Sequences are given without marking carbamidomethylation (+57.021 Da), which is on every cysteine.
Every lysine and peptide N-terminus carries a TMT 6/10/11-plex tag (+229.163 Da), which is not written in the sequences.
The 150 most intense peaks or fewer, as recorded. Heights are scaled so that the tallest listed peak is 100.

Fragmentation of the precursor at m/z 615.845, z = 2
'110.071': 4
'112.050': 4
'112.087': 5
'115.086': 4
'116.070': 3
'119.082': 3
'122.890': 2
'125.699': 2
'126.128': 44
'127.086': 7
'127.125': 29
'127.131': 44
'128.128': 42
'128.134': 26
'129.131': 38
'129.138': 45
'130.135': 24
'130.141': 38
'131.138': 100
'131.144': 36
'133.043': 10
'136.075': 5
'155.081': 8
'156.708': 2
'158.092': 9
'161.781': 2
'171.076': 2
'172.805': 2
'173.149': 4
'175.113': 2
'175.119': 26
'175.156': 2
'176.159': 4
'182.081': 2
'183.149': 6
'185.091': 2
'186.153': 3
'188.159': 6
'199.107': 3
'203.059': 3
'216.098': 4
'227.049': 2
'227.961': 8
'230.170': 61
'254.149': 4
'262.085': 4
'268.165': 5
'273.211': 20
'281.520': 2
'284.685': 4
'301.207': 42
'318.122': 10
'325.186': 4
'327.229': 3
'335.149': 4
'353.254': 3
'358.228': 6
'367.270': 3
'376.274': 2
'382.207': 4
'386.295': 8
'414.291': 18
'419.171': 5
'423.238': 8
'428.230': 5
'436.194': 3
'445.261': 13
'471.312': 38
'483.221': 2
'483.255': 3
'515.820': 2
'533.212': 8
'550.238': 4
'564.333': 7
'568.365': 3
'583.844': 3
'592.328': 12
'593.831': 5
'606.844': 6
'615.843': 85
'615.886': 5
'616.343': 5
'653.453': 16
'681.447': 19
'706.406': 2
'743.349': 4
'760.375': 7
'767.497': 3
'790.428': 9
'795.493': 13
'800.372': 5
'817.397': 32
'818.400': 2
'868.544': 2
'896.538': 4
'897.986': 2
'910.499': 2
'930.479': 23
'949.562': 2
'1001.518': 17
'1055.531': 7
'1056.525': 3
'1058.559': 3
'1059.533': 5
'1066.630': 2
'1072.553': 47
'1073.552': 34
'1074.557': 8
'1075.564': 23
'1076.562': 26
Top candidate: AIGPINTCR (confidence 99%)
PTMs: only the fixed ones
Elemental formula: C49[13C]4H92N15[15N]O15S
Theoretical neutral mass: 1229.6753 Da
Explained intensity: 73%
Order not shown by the fragments: none
Peak labels: 175.119 = y1; 335.149 = y2; 436.194 = y3; 550.238 = y4; 760.375 = y6; 817.397 = y7; 930.479 = y8; 301.207 = b1; 414.291 = b2; 471.312 = b3; 568.365 = b4; 681.447 = b5; 795.493 = b6; 896.538 = b7; 158.092 = y1-NH3; 318.122 = y2-NH3; 419.171 = y3-NH3; 533.212 = y4-NH3; 743.349 = y6-NH3; 800.372 = y7-NH3; 273.211 = a1; 386.295 = a2; 653.453 = a5; 767.497 = a6; 868.544 = a7; 606.844 = p-H2O++; 615.843 = p++; 127.086 = internal GP-CO; 155.081 = internal GP; 216.098 = internal NT; 262.085 = internal TC; 268.165 = internal IGP; 325.186 = internal PIN; 382.207 = internal GPIN; 112.087 = imm R-NH3; 133.043 = imm C(cam); 230.170 = cleaved tag; 126.128 = tag reporter; 127.125 = tag reporter; 127.131 = tag reporter; 128.128 = tag reporter; 128.134 = tag reporter; 129.131 = tag reporter; 129.138 = tag reporter; 130.135 = tag reporter; 130.141 = tag reporter; 131.138 = tag reporter; 131.144 = tag reporter; 616.343 = p++ 13C; 818.400 = y7 13C

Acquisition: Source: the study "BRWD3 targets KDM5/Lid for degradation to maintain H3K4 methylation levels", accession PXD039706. Sampled organism(s): Drosophila melanogaster. Conditions of this sample: material: embryos; time: 18-24 h after egg laying; extract: anti-HA immunoprecipitation; mixed conditions: BRWD3-HA IP and Oregon-R control IP, 3 replicates each. The sample was digested using trypsin. Fragmentation: HCD; instrument: Orbitrap Fusion.